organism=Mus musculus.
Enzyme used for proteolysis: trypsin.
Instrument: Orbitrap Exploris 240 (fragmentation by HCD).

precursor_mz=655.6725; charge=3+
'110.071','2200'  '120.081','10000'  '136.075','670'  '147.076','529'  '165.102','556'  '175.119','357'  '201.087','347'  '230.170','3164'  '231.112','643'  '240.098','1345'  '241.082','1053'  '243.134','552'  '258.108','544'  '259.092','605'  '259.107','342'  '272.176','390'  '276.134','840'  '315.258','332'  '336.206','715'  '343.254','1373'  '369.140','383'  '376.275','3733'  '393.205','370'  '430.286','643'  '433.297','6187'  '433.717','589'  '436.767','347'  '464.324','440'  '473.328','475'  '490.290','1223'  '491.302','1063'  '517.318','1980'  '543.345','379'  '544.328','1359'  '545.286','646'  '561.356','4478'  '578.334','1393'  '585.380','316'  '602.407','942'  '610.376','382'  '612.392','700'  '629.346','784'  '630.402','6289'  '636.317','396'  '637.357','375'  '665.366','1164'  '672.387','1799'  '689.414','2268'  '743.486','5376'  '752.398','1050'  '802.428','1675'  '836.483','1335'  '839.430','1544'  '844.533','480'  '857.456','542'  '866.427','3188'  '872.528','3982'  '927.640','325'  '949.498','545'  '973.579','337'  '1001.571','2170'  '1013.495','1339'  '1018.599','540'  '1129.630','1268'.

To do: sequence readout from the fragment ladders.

The precursor at m/z 655.6725, charge 3+, has a neutral mass of 1963.996 Da.

The y series is read from the C-terminus and starts from water plus a proton (19.018):
y1 376.275: +357.257 = K(+229.16)
y2 491.302: +115.027 = D
y3 578.334: +87.032 = S
y4 665.366: +87.032 = S
y5 752.398: +87.032 = S
y6 839.430: +87.032 = S
Last y ion to whole peptide (MH+): 1125.57 = an unassigned stretch

Starting from a proton (1.007), the b series reads from the N-terminus:
b1 343.254: +342.247 = L/I with the terminal +229.16
b2 490.290: +147.036 = M(+15.99)
b3 637.357: +147.067 = F
b5 866.427: +229.070 = a gap (could be D + N, in either order)
b6 1013.495: +147.068 = F

Between the cleavages of b 1013.495 and y 839.430, by the precursor mass: 113.09 = L/I

These singly charged ions give only part of the sequence: [+229.1629]-LM[+15.9949]F<gap 229.070>FLSSSSDK[+229.1629]. L = Leu or Ile.

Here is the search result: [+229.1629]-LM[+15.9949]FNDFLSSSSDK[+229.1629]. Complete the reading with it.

- ND: calculated 229.070, observed 229.070
Its calculated mass is 1963.997 Da, and the precursor gives 1963.996.

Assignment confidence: 99%
Matched peaks:
120.081  Imm-F
376.275  y1
866.427  b5
230.170  whole tag
802.428  b5-CH4SO
839.430  y6
578.334  y3
343.254  b1
1013.495  b6
490.290  b2
665.366  y4
491.302  y2
752.398  y5
949.498  b6-CH4SO
637.357  b3
315.258  a1
Likely co-fragmented peptide: [+229.1629]-ISSLLEEQFQQGK[+229.1629] (3+, m/z 655.71): b2 430.286, y2 433.297, b3 517.318, y3 561.356, b4 630.402, y4 689.414, b5 743.486, y5 836.483, b6 872.528, b7 1001.571, b8 1129.630